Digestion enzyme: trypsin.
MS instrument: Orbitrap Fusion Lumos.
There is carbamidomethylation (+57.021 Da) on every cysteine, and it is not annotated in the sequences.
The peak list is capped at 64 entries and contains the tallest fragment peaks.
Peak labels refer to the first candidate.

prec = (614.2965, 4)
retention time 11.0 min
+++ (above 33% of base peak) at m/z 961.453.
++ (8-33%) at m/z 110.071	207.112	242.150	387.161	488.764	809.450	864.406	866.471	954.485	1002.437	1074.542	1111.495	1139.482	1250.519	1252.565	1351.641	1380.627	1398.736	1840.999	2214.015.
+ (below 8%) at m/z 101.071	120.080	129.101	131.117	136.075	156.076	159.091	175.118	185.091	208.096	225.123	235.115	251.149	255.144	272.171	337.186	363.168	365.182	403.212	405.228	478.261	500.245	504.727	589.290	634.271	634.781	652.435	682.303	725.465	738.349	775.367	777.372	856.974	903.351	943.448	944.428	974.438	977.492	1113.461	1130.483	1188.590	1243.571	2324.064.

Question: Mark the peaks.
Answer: 961.453 y8 | 110.071 imm. H | 864.406 y7 | 1380.627 b11 | 387.161 internal DDR | 1074.542 y9 | 242.150 b2 | 777.372 y6 | 1243.571 b10 | 589.290 y4 | 2324.064 y19-NH3 | 101.071 imm. Q | 225.123 b2-NH3 | 738.349 y18^3 | 272.171 y2 | 403.212 y3 | 251.149 internal HL | 175.118 y1 | 159.091 imm. W | 944.428 y8-NH3 | 682.303 b11-NH3^2 | 255.144 y2-NH3 | 185.091 internal PS | 943.448 y8-H2O

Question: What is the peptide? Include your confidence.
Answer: LQMQDDREQVHLPSTSWMPR, firm